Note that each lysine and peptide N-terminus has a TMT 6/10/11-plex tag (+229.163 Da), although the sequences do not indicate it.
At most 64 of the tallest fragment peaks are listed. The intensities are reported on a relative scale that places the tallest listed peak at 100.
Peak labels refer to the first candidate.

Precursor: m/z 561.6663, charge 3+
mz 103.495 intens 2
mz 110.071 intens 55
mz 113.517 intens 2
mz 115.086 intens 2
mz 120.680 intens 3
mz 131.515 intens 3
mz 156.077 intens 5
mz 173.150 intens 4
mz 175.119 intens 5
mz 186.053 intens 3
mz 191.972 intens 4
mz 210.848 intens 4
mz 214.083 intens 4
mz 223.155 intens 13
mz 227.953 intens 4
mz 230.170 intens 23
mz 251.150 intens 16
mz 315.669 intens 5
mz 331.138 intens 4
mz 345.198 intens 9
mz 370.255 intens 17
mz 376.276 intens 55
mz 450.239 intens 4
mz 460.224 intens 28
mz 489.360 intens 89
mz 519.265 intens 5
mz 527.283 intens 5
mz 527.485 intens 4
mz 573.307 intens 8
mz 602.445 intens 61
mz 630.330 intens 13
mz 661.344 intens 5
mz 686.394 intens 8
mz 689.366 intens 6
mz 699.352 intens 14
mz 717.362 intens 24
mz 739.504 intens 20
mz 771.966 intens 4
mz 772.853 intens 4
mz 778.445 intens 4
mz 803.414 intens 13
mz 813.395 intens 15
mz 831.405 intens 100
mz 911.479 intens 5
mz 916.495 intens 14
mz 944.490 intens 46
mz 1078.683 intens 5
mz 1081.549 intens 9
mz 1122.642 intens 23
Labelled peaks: 110.071 -> imm H | 223.155 -> internal IH-CO | 230.170 -> cleaved tag | 251.150 -> internal IH | 345.198 -> b1 | 370.255 -> y4(2+) | 376.276 -> y1 | 460.224 -> b2 | 489.360 -> y2 | 573.307 -> b3 | 602.445 -> y3 | 630.330 -> b4 | 689.366 -> a5 | 699.352 -> b5-H2O | 717.362 -> b5 | 739.504 -> y4 | 803.414 -> a6 | 813.395 -> b6-H2O | 831.405 -> b6 | 916.495 -> a7 | 944.490 -> b7 | 1081.549 -> b8
Candidates:
* DDLGSNIHLLK | 0.99
Mods: only the fixed ones
Molecular formula: C69[13C]8H129N17[15N]2O22
Cleavages seen: 10 of 10
Protein match: Intermediate filament family orphan 2 (IFFO2, A0A8C0PU39)
Protein's organism: Canis lupus
Residues the ladder does not order: none

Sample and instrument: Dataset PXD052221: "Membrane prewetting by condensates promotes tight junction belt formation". The sample comes from Canis lupus familiaris. The peptides come from proteins digested with trypsin. The spectra were recorded on Orbitrap Fusion Lumos.